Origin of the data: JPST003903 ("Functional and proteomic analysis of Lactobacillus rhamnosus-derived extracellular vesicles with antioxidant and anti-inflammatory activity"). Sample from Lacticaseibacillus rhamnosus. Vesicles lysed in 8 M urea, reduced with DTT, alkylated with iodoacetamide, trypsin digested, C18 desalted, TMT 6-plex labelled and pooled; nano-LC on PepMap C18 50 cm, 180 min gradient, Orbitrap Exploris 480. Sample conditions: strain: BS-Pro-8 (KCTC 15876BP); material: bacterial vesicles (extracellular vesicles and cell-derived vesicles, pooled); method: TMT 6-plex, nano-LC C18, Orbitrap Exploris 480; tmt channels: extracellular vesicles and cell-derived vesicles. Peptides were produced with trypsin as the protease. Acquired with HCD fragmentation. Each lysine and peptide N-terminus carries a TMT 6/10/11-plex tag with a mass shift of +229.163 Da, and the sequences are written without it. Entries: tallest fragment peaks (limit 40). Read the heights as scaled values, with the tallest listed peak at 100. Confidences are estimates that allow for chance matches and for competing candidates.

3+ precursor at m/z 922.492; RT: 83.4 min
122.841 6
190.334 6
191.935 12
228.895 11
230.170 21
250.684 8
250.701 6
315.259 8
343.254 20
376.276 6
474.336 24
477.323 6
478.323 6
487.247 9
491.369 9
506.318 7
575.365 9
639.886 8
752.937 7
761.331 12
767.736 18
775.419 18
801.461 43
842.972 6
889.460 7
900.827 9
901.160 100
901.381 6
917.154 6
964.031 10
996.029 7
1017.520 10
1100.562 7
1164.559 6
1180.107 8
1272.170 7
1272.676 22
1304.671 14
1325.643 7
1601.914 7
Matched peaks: 376.276 (y1 +K), 477.323 (y2 +T), 474.336 (y4(2+) +KI), 575.365 (y6(2+) +SD), 639.886 (y7(2+) +E), 752.937 (y9(2+) +PE), 1601.914 (y10 +P), 801.461 (y10(2+)), 996.029 (y14(2+)), 343.254 (b1 +I), 506.318 (b2 +Y), 775.419 (b5 +GPD), 889.460 (b7 +GG), 1017.520 (b8 +Q), 1164.559 (b9 +M[Oxidation]), 964.031 (y14-CH4SO(2+)), 1100.562 (b9-CH4SO), 315.259 (a1), 478.323 (a2), 901.160 (parent-CH4SO(3+)), 230.170 (cleaved tag)
Suggested sequence: IYGPDGGQM[Oxidation]PPEESDKITK, probability 0.99
Modifications: oxidation on M9
Chemical formula: C113[13C]12H200N25[15N]3O39S
Theoretical neutral mass: 2764.4562 Da
Share of listed intensity explained: 65%
Bond coverage: 12 of 18
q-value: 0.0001
Measured neutral mass: 2764.454 Da
Order not shown by the fragments: G3-D5, P11-E12, S14-D15, K16-I17